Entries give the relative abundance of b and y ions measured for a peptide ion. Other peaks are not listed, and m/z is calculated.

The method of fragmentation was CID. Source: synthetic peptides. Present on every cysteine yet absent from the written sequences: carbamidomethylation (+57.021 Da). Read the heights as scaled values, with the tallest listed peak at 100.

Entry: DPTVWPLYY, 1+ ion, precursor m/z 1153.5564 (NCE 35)
345.145	3	y2
413.203	4	b4
555.281	47	y4
599.282	29	b5
696.335	2	b6
741.361	67	y5
809.419	12	b7
840.429	3	y6
972.483	100	b8
1038.530	1	y8

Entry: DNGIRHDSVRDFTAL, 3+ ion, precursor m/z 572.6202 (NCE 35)
203.139	2	y2
347.175	1	b6^2
404.688	4	b7^2
448.204	2	b8^2
497.739	5	b9^2
556.284	2	b5
633.303	3	b11^2
658.839	3	y11^2
706.837	5	b12^2
715.381	3	y12^2
722.383	1	y6
743.892	6	y13^2
757.361	22	b13^2
792.879	100	b14^2
908.484	2	y8

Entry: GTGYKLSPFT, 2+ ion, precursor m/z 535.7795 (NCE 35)
159.076	3	b2
267.134	5	y2
310.674	2	b6^2
346.703	17	y6^2
364.187	60	y3
379.161	7	b4
402.716	25	b8^2
428.234	2	y7^2
451.219	15	y4
456.745	8	y8^2
476.250	94	b9^2
507.256	13	b5
564.303	5	y5
620.340	19	b6
692.398	11	y6
707.372	100	b7
804.425	6	b8
855.461	5	y7
912.483	32	y8
951.493	73	b9

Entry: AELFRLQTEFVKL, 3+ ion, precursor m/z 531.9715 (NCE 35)
201.087	8	b2
314.171	3	b3
368.716	1	y6^2
429.745	3	b7^2
461.239	1	b4
480.269	3	b8^2
489.287	2	y8^2
506.334	7	y4
544.790	1	b9^2
567.338	2	y9^2
618.325	1	b10^2
635.376	2	y5
640.872	16	y10^2
667.859	2	b11^2
697.414	100	y11^2
731.906	1	b12^2
736.424	3	y6
761.935	3	y12^2

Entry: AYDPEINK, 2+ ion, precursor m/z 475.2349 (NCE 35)
235.108	33	b2
261.156	3	y2
350.135	43	b3
358.185	5	y6^2
374.240	2	y3
439.716	5	y7^2
576.230	1	b5
600.335	66	y5
689.314	4	b6
715.362	100	y6
803.357	2	b7
878.425	1	y7

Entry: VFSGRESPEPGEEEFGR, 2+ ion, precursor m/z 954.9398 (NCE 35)
379.209	11	y3
430.717	2	b8^2
508.251	9	y4
547.299	7	b5
637.294	18	y5
676.341	11	b6
759.845	2	y13^2
763.373	10	b7
766.337	2	y6
788.355	4	y14^2
823.358	3	y7
831.871	6	y15^2
860.426	7	b8
905.406	2	y16^2
920.411	100	y8
989.469	71	b9
1049.453	3	y9
1086.521	2	b10
1143.543	2	b11
1146.506	26	y10
1233.538	22	y11
1272.585	18	b12
1362.581	9	y12
1401.628	13	b13
1530.671	15	b14
1677.739	2	b15
1734.761	4	b16

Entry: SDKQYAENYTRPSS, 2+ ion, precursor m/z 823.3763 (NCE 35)
331.161	5	b3
446.236	98	y4
459.220	26	b4
512.738	2	y9^2
547.283	58	y5
550.238	1	b9^2
594.270	5	y10^2
622.283	23	b5
658.299	13	y11^2
678.813	1	b11^2
693.320	13	b6
710.347	27	y6
722.347	100	y12^2
727.339	4	b12^2
770.855	18	b13^2
779.860	15	y13^2
936.406	11	b8
953.432	54	y8
1024.469	82	y9
1099.469	15	b9
1187.533	85	y10
1200.517	33	b10
1315.591	38	y11
1356.618	1	b11

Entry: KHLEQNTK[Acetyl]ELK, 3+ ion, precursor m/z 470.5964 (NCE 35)
147.113	11	y1
195.123	2	y3^2
254.648	5	b4^2
260.197	78	y2
266.161	16	b2
280.176	2	y4^2
318.677	10	b5^2
330.700	15	y5^2
375.698	21	b6^2
379.245	50	b3
387.721	9	y6^2
389.239	25	y3
426.222	28	b7^2
451.751	18	y7^2
508.288	23	b4
511.275	20	b8^2
516.272	23	y8^2
559.345	100	y4
572.814	34	y9^2
575.796	86	b9^2
632.338	92	b10^2
636.346	14	b5
641.344	25	y10^2
660.393	53	y5
750.389	8	b6
774.436	42	y6
851.437	4	b7
902.494	6	y7

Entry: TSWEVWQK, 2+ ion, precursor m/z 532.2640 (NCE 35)
189.087	18	b2
275.171	4	y2
375.166	5	b3
438.224	100	y6^2
461.251	33	y3
481.740	7	y7^2
504.209	13	b4
560.319	27	y4
603.277	15	b5
689.362	45	y5
789.357	6	b6
875.441	93	y6
917.415	13	b7
962.473	3	y7

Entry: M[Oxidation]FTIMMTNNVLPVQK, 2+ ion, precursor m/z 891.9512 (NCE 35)
275.171	4	y2
374.240	3	y3
399.248	2	y7^2
456.269	3	y8^2
471.293	100	y4
506.793	1	y9^2
509.243	2	b4
572.313	2	y10^2
584.377	24	y5
640.283	4	b5
683.445	5	y6
694.375	2	y12^2
744.899	4	y13^2
771.324	7	b6
797.488	7	y7
872.371	4	b7
911.531	6	y8
986.414	4	b8
1012.579	10	y9
1100.457	4	b9
1143.619	6	y10
1199.526	19	b10
1274.660	4	y11
1312.610	69	b11
1387.744	2	y12
1409.663	1	b12
1508.731	5	b13
1635.860	2	y14
1636.790	5	b14

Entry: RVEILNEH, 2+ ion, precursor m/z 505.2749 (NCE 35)
156.077	32	y1
256.177	1	b2
256.627	2	y4^2
285.119	6	y2
363.219	2	b6^2
385.219	11	b3
399.162	11	y3
427.740	3	b7^2
498.303	13	b4
512.246	3	y4
611.388	23	b5
625.330	7	y5
725.430	31	b6
754.373	2	y6
853.441	10	y7
854.473	100	b7

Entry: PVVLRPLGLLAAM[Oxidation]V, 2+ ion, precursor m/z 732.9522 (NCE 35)
265.122	12	y2
296.197	4	b3
336.159	11	y3
407.196	9	y4
409.281	2	b4
473.316	2	b9^2
520.280	11	y5
529.858	4	b10^2
565.382	59	b5
585.357	2	y11^2
600.895	46	b12^2
633.364	4	y6
634.892	5	y12^2
662.435	5	b6
674.413	100	b13^2
684.426	6	y13^2
690.385	9	y7
775.519	11	b7
832.540	4	b8
900.522	33	y9
945.624	22	b9
1056.623	13	y10
1058.708	42	b10
1129.746	32	b11
1169.708	7	y11
1200.783	34	b12
1268.776	8	y12

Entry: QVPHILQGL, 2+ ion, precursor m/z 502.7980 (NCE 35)
189.123	60	y2
228.134	28	b2
317.182	40	y3
344.711	4	b6^2
389.235	15	y7^2
408.740	60	b7^2
430.266	25	y4
437.251	46	b8^2
438.769	2	y8^2
462.246	9	b4
543.350	9	y5
575.330	14	b5
680.409	2	y6
688.414	37	b6
777.462	100	y7
816.473	34	b7
873.494	10	b8

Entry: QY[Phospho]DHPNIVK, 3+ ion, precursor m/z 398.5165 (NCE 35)
147.113	6	y1
246.181	1	y2
285.684	100	y5^2
312.594	3	b4^2
354.214	5	y6^2
359.265	3	y3
411.727	2	y7^2
473.308	7	y4
474.684	3	b7^2
524.218	7	b8^2
533.242	6	y8^2
570.361	12	y5
624.181	6	b4